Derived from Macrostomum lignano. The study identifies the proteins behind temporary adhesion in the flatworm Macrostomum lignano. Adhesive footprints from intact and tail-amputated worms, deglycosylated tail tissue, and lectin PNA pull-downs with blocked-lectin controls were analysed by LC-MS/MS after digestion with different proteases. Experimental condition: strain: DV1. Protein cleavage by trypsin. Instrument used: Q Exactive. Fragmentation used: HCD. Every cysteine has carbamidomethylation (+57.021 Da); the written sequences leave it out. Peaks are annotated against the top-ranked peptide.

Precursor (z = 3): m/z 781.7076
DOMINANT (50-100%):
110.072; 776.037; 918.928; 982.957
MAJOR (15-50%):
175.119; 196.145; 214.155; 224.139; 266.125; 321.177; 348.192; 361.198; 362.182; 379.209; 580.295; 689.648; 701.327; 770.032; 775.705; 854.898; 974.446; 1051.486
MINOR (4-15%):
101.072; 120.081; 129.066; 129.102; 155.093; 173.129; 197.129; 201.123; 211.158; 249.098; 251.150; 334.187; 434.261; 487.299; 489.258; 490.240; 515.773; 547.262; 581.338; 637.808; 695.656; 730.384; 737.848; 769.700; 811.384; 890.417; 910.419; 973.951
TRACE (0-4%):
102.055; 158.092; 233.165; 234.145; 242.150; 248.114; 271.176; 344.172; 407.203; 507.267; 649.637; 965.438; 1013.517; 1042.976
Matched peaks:
101.072	a1
102.055	imm E
110.072	imm H
120.081	imm F
129.066	int GA
158.092	y1-NH3
175.119	y1
214.155	a2
224.139	b2-H2O
242.150	b2
251.150	int LH
266.125	int HQ
271.176	y2-NH3
361.198	b3-H2O
362.182	b3-NH3
379.209	b3
487.299	y4
489.258	b4-H2O
490.240	b4-NH3
507.267	b4
515.773	y9²⁺
547.262	b5-NH3
580.295	y10²⁺
637.808	y11²⁺
701.327	y19³⁺
730.384	y6
737.848	y13²⁺
775.705	p-H2O³⁺
776.037	p-NH3³⁺
811.384	y14²⁺
854.898	y15²⁺
890.417	y16²⁺
910.419	y17-NH3²⁺
918.928	y17²⁺
973.951	y18-H2O²⁺
974.446	y18-NH3²⁺
982.957	y18²⁺
1013.517	y9-NH3
1042.976	y19-NH3²⁺
1051.486	y19²⁺
Rank 1: QLHQGASFAEDESGRNEAQIR (very high, 99%)
Formula: C96H151N33O36; Monoisotopic mass: 2342.0999 Da; Error: +0.4 ppm; Matched intensity: 79%; Cleavages seen: 13 of 20; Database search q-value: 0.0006; Measured neutral mass: 2342.101 Da; Stretches of unproven order: Q1-L2, A9-E10, S13-R15, N16-E17, A18-I20